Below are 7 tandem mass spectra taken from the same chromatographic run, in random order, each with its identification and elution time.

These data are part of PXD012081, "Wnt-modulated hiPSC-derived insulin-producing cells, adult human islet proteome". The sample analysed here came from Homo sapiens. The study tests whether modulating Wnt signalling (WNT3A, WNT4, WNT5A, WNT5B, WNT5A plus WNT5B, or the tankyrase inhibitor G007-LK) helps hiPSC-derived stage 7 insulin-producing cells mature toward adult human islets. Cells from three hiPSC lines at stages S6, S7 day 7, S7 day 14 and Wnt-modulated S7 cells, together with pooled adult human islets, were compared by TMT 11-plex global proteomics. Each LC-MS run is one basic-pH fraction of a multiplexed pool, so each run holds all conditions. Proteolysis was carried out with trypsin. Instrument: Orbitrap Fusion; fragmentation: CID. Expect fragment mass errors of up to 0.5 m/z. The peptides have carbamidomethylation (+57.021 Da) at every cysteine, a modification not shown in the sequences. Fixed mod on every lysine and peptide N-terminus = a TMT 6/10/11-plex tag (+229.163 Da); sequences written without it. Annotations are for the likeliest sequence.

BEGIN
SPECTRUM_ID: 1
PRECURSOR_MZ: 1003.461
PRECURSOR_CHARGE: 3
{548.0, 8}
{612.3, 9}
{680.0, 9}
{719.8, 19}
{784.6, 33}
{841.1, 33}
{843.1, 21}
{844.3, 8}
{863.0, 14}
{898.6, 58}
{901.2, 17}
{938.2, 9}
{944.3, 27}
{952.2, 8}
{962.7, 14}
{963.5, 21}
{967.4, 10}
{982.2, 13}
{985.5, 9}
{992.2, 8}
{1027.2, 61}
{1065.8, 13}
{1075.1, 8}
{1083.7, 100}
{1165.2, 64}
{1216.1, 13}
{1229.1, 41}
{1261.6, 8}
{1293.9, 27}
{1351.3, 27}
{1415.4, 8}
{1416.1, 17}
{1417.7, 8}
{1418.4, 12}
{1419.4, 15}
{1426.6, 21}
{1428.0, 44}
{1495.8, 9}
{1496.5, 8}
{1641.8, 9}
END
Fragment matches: 1083.7 -> b(16)++, 1165.2 -> b(17)++, 1027.2 -> b(15)++, 898.6 -> b(13)++, 1229.1 -> b(18)++, 841.1 -> b(12)++, 784.6 -> b(11)++, 1351.3 -> b(20)++, 1293.9 -> b(19)++, 944.3 -> b(21)+++, 843.1 -> y(6), 963.5 -> b(6)-H2O or b(14)++, 719.8 -> b(10)++, 1416.1 -> b(21)++, 901.2 -> b(20)+++, 863.0 -> b(19)+++, 680.0 -> y(5), 612.3 -> b(8)++, 844.3 -> y(6) 13C, 548.0 -> b(7)++
Proposed peptide: TDRLEHLESQELDEQIYQEDEC
Conf.: confident
tR = 101.1 min

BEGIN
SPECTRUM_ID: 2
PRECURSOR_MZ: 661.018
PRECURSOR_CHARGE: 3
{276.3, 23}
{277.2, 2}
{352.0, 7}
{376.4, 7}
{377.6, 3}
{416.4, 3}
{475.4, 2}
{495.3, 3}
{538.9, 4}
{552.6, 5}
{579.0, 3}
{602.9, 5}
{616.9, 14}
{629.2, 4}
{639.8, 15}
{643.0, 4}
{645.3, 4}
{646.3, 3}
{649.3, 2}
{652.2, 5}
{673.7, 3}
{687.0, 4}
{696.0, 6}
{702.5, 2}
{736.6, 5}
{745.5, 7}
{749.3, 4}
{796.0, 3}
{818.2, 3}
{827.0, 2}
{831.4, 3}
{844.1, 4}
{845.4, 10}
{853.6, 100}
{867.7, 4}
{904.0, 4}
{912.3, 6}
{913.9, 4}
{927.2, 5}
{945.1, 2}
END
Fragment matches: 853.6 -> b(11)++, 276.3 -> y(2), 616.9 -> b(6)++, 845.4 -> b(11)-NH3++, 745.5 -> b(9)++, 696.0 -> b(8)++, 749.3 -> y(7), 904.0 -> b(12)++, 796.0 -> b(10)++, 831.4 -> b(3), 702.5 -> b(2)
Proposed peptide: KDESWQGTVTDTR
Conf.: confident
tR = 46.1 min

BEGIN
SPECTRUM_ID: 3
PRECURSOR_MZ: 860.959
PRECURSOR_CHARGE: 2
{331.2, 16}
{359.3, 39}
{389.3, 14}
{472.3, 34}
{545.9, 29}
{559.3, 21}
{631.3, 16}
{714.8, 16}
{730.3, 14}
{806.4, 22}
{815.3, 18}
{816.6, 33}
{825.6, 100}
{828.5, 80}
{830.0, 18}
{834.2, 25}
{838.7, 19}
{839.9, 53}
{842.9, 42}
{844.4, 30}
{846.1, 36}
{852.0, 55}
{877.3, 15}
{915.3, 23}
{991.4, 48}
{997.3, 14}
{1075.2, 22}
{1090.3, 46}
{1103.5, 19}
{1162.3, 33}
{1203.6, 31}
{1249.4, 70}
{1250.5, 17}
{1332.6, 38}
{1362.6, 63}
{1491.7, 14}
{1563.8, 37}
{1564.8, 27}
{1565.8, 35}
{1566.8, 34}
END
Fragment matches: 1249.4 -> y(11), 1362.6 -> y(12), 852.0 -> p-H2O++, 991.4 -> b(7), 1090.3 -> b(8), 359.3 -> b(1), 1332.6 -> b(10), 472.3 -> b(2), 1162.3 -> y(10), 1203.6 -> b(9), 844.4 -> y(7), 915.3 -> y(8), 1075.2 -> y(9), 806.4 -> b(5), 559.3 -> b(3), 1250.5 -> y(11) 13C, 331.2 -> a(1), 631.3 -> y(5), 877.3 -> b(6), 389.3 -> y(3), 730.3 -> y(6)
Proposed peptide: ELSSCANVLELTR
Conf.: confident
tR = 106.9 min

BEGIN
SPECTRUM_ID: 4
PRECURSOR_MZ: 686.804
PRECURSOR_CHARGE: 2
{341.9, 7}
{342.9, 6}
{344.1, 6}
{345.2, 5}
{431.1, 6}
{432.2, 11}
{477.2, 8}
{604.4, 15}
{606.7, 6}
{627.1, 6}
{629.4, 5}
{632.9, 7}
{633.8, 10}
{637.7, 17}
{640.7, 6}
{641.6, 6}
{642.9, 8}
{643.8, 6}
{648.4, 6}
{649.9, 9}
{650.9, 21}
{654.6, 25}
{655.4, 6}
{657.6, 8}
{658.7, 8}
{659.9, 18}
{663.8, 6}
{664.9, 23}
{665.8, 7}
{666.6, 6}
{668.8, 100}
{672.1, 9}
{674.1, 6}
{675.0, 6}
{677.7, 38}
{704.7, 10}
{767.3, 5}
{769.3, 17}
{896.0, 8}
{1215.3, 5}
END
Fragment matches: 677.7 -> p-H2O++, 769.3 -> y(6), 604.4 -> b(4), 432.2 -> b(2), 477.2 -> y(4), 345.2 -> b(1), 767.3 -> b(5)
Proposed peptide: DSGDYECAAR
Conf.: confident
tR = 13.3 min

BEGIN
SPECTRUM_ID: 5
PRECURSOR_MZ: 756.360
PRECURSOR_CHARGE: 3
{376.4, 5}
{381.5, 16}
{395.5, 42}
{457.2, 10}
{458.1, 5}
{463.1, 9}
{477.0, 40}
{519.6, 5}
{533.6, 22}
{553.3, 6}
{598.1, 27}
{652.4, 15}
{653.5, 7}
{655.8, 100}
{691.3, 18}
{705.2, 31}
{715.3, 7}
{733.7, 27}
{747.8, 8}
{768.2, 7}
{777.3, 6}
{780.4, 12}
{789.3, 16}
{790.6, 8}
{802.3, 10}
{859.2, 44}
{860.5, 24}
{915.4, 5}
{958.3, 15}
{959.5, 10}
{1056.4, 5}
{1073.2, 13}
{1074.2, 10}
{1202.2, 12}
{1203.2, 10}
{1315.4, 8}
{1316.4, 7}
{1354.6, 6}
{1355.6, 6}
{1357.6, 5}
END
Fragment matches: 655.8 -> b(8)++, 859.2 -> y(7), 395.5 -> b(4)++, 477.0 -> b(5)++, 705.2 -> b(9)++, 598.1 -> b(7)++, 733.7 -> b(10)++, 789.3 -> b(4), 652.4 -> b(3), 958.3 -> y(8), 1073.2 -> y(9), 1202.2 -> y(10), 802.3 -> y(6), 1203.2 -> y(10) 13C, 1074.2 -> y(9) 13C, 1315.4 -> y(11), 653.5 -> b(3) 13C, 1316.4 -> y(11) 13C, 715.3 -> y(5), 553.3 -> b(2), 777.3 -> b(11)++, 1056.4 -> y(9)-NH3
Proposed peptide: YCVHYLEDVGSFEYTR
Conf.: confident
tR = 114.8 min

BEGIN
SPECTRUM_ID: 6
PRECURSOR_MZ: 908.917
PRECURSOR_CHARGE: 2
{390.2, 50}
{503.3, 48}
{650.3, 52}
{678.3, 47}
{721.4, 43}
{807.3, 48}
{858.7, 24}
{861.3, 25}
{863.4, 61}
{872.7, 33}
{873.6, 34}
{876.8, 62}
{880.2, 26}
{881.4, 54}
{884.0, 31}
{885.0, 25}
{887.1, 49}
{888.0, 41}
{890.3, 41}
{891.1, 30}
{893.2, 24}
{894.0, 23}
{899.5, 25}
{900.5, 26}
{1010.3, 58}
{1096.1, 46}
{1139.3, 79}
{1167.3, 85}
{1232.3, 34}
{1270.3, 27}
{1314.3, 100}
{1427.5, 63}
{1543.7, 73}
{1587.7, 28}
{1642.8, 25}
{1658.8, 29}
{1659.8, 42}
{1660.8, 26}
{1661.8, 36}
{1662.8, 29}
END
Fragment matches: 1314.3 -> y(11), 1167.3 -> y(10), 1139.3 -> b(7), 1543.7 -> b(11), 1427.5 -> y(12), 863.4 -> b(5)-H2O, 1010.3 -> b(6), 881.4 -> b(5), 650.3 -> b(3), 390.2 -> b(1), 807.3 -> y(7), 503.3 -> b(2), 678.3 -> y(6), 1096.1 -> y(9), 721.4 -> b(4), 1270.3 -> b(8), 1642.8 -> b(12)
Proposed peptide: CIFACEEMSGEVR
Conf.: confident
tR = 88.7 min

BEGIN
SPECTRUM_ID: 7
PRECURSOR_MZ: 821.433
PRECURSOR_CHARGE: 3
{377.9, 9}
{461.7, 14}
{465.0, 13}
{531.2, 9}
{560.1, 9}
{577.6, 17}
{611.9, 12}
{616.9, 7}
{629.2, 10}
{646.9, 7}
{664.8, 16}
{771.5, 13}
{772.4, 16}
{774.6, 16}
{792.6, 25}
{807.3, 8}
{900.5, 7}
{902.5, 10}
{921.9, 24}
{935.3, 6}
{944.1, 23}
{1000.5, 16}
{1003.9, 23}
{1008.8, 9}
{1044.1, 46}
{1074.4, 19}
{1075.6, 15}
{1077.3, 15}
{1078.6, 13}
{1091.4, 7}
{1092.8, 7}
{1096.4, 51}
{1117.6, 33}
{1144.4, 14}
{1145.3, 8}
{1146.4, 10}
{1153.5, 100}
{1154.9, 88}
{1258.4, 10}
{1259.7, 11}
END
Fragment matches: 1096.4 -> b(17)++, 792.6 -> b(5), 921.9 -> b(6), 1003.9 -> y(8)-NH3, 577.6 -> b(3), 664.8 -> b(4), 774.6 -> b(5)-H2O or y(6)-NH3, 1000.5 -> y(17)++, 461.7 -> b(6)++, 771.5 -> y(13)++, 1008.8 -> b(7), 900.5 -> y(15)++
Proposed peptide: FSLSQESSYIATQYSLRPR
Conf.: confident
tR = 137.7 min